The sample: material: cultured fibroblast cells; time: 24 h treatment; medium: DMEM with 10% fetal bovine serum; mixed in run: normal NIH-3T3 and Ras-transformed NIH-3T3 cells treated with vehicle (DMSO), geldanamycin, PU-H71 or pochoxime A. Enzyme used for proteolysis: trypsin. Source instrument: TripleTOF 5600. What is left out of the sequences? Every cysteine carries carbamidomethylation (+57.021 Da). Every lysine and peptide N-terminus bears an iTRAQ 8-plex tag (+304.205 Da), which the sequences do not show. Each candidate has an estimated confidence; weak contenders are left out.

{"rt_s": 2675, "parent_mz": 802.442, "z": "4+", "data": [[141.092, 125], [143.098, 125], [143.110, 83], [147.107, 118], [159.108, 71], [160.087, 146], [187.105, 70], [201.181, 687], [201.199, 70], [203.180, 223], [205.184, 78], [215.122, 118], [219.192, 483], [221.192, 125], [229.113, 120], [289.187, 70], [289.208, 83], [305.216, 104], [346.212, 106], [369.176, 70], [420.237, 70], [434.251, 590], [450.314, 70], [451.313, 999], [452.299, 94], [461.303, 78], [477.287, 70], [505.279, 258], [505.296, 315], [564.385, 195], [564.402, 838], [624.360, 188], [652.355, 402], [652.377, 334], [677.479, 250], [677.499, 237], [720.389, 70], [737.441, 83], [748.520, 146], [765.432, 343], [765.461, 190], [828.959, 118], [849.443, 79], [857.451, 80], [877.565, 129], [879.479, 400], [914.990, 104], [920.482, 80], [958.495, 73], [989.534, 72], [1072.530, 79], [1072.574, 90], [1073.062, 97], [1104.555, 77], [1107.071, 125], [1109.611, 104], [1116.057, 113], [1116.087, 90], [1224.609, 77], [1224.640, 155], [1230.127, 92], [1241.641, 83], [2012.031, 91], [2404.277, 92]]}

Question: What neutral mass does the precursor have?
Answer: The expression (m/z − 1.00728) × 4 evaluates to 3205.739 Da.

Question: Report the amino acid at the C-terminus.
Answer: That is lysine (K).

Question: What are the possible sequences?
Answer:
1. EAFLNTEDKGDSLDSVEALIK, probability 99%

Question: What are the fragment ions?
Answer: y1 +K = 451.31, y2 +I = 564.40, y3 +L = 677.48, y4 +A = 748.52, y5 +E = 877.57, b1 +E = 434.25, b2 +A = 505.30, b3 +F = 652.36, b4 +L = 765.43, b5 +N = 879.48, b8 +TED = 1224.61, b9(2+) +K = 828.96, b10(2+) +G = 857.45, b11(2+) +D = 914.99, b12(2+) +S = 958.50, b14(2+) +LD = 1072.53, b15(2+) +S = 1116.06, b17(2+) +VE = 1230.13, b13-NH3 = 2012.03, b15-H2O(2+) = 1107.07, a2 = 477.29, a3 = 624.36, a4 = 737.44, int(SV) = 187.11